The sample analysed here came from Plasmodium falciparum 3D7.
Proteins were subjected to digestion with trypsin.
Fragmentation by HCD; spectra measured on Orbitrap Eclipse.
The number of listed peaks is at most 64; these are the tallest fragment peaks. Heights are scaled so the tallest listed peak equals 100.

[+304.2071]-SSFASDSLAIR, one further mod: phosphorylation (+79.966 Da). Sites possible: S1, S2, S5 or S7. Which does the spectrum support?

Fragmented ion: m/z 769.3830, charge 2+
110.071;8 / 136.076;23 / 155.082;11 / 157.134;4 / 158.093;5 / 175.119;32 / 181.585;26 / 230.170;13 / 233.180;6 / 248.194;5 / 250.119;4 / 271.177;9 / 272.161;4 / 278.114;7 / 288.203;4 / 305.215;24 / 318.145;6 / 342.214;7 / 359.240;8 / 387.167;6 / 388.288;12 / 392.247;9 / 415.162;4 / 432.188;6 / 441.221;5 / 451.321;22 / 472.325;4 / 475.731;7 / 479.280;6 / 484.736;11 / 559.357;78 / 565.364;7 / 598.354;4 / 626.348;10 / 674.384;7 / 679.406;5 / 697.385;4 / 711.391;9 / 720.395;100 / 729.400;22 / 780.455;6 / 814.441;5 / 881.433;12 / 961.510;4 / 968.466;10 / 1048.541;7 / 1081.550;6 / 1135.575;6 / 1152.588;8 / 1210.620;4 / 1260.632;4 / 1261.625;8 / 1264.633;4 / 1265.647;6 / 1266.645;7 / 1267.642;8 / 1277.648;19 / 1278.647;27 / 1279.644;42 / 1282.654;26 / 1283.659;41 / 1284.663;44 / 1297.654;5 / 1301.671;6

The peptide is [+304.2071]-SSFAS[+79.9663]DSLAIR, with the modification on S5. S5 accounts for y5+ at 559.357 and y6+ at 674.384, which S7 cannot do. For b2+ at 479.280, b3+ at 626.348 and b4+ at 697.385, S5 gives a match and placement on S2 gives none. Fits S5, not S1: b1+ at 392.247, b2+ at 479.280 and b3+ at 626.348.

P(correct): 99%
Labelled peaks:
  175.119 y1+
  288.203 y2+
  359.240 y3+
  472.325 y4+
  559.357 y5+
  674.384 y6+
  392.247 b1+
  479.280 b2+
  626.348 b3+
  697.385 b4+
  158.093 y1-NH3+
  271.177 y2-NH3+
  342.214 y3-NH3+
  814.441 y8-H3PO4+
  961.510 y9-H3PO4+
  1048.541 y10-H3PO4+
  881.433 b6-H3PO4+
  968.466 b7-H3PO4+
  1081.550 b8-H3PO4+
  1152.588 b9-H3PO4+
  598.354 a3+
  720.395 precursor-H3PO4++
  272.161 int SLA
  305.215 cleaved tag